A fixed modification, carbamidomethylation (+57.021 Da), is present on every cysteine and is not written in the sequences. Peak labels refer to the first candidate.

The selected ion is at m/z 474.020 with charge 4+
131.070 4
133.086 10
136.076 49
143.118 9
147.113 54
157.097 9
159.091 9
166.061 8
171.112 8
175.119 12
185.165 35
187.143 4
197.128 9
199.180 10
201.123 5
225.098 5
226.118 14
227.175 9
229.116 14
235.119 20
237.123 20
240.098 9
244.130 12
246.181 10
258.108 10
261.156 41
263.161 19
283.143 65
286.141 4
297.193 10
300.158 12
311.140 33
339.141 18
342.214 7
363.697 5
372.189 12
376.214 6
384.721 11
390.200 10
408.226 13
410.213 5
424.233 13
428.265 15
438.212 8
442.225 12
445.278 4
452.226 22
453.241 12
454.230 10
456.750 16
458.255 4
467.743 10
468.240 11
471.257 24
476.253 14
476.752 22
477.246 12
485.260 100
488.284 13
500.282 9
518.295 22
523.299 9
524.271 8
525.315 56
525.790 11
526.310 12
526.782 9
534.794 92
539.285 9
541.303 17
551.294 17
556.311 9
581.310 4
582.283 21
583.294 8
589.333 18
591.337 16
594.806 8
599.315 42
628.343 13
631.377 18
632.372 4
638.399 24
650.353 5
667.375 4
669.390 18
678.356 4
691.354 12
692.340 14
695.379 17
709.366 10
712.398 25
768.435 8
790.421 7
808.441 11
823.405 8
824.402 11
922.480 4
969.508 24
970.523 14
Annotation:
485.260 → y9 2+
534.794 → y10 2+
147.113 → y1
599.315 → b5
261.156 → y2
712.398 → b6
969.508 → y9
471.257 → b4
518.295 → y4
476.752 → y9-NH3 2+
582.283 → b5-NH3
631.377 → y5
339.141 → int. GGSH
695.379 → b6-NH3
591.337 → y11 2+
456.750 → y8 2+
476.253 → y9-H2O 2+
244.130 → y2-NH3
300.158 → b5 2+
372.189 → y3-H2O
453.241 → b4-H2O
525.790 → y10-H2O 2+
384.721 → y6 2+
258.108 → int. EQ
199.180 → int. LL-CO
454.230 → b4-NH3
390.200 → y3
227.175 → int. LL
240.098 → int. EQ-H2O
157.097 → int. VG
500.282 → y4-H2O
143.118 → int. GL-CO
171.112 → int. GL
768.435 → y6
342.214 → b3
376.214 → y6-NH3 2+
225.098 → int. SH
581.310 → b5-H2O
Plausible peptides:
- [+43.0058]-KGLEQLLVGGSHLKENK | almost certain, 99%
Modifications: carbamylation on the N-terminus; Chemical formula: C82H141N25O26; Explained intensity: 47%; Neutral mass: 1892.051 Da; Order not fixed by the main ion series: K1-L3, G10-S11

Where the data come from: The material is from Homo sapiens. The sample: material: lung tissue; clinical group: lung squamous cell carcinoma tumor; method: label-free LC-MS/MS, Q Exactive, basic reversed-phase fractionation; fraction: bRPLC fraction 06. The enzyme used for digestion was trypsin. For these spectra the fragmentation method was HCD.